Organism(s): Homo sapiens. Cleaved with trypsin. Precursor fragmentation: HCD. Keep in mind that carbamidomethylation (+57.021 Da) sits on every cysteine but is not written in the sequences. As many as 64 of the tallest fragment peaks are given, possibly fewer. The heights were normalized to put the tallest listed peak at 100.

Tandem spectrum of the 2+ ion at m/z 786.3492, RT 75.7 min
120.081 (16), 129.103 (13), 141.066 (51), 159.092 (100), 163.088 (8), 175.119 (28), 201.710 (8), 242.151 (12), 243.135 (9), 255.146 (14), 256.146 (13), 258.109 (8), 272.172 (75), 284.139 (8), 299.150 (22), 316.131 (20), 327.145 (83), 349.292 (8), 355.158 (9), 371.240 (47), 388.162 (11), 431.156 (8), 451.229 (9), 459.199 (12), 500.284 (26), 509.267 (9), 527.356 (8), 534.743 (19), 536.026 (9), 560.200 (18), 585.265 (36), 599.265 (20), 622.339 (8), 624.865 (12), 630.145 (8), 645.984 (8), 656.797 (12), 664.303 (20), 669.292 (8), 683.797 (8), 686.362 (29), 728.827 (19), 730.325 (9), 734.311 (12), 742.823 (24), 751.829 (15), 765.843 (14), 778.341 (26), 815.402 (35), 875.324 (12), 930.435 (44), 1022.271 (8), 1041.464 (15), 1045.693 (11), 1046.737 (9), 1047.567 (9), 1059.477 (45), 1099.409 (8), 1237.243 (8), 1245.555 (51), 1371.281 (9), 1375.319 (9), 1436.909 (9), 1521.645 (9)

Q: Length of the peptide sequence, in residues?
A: It contains 11 residues.

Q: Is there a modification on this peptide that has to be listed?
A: Yes, the following: carbamylation on the N-terminus.

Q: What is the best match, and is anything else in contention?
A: (carb)-PWWEDEWEVPR, near certain

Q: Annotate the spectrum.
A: {"159.09": "imm W", "327.15": "b2", "272.17": "y2", "141.07": "b1", "1245.56": "y9", "371.24": "y3", "1059.48": "y8", "930.44": "y7", "815.40": "y6", "686.36": "y5", "175.12": "y1", "500.28": "y4", "299.15": "a2", "316.13": "int WE", "560.20": "int WEDE", "1041.46": "y8-H2O", "255.15": "y2-NH3", "431.16": "int WED"}

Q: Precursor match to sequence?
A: The m/z should be 786.3493 in theory, so the error is -0.2 ppm.

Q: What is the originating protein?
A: Tyrosine-protein kinase Lck (LCK, P06239), residues 232 to 242.

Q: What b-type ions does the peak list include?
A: b1 and b2.

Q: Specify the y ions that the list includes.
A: y1, y2, y3, y4, y5, y6, y7, y8 and y9.